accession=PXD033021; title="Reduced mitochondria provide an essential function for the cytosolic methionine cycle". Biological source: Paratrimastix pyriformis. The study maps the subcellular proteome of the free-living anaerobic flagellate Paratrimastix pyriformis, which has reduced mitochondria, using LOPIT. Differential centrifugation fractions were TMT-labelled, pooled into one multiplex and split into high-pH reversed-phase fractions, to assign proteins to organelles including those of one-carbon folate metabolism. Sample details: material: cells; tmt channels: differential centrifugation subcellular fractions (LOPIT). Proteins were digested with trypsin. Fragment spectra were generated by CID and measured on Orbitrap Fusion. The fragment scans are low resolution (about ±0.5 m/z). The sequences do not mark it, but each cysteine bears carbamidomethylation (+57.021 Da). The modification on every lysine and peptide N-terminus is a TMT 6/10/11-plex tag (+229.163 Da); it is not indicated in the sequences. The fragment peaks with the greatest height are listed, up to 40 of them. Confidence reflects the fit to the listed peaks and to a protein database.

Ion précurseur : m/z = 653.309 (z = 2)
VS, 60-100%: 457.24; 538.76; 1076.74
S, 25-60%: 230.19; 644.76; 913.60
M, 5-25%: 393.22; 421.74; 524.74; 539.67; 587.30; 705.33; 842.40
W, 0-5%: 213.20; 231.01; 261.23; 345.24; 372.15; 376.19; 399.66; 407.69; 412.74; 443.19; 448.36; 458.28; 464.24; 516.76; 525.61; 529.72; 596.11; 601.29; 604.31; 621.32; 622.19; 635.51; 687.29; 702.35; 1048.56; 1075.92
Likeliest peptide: DCVTHAYPN (confidence 0.99)
Chemical formula: C53[13C]4H85N14[15N]O18S | Monoisotopic mass: 1304.6022 Da | Explained intensity: 68% | Bond coverage: 6 of 8 | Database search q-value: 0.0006 | Taxon: Paratrimastix pyriformis
Marked peaks: 230.19 = y2 | 393.22 = y3 | 601.29 = y5 | 345.24 = b1 | 604.31 = b3 | 705.33 = b4 | 842.40 = b5 | 421.74 = b5++ | 913.60 = b6 | 457.24 = b6++ | 538.76 = b7++ | 213.20 = y2-NH3 | 412.74 = b5-H2O++ | 587.30 = b8++ or b3-NH3 | 644.76 = prec-H2O++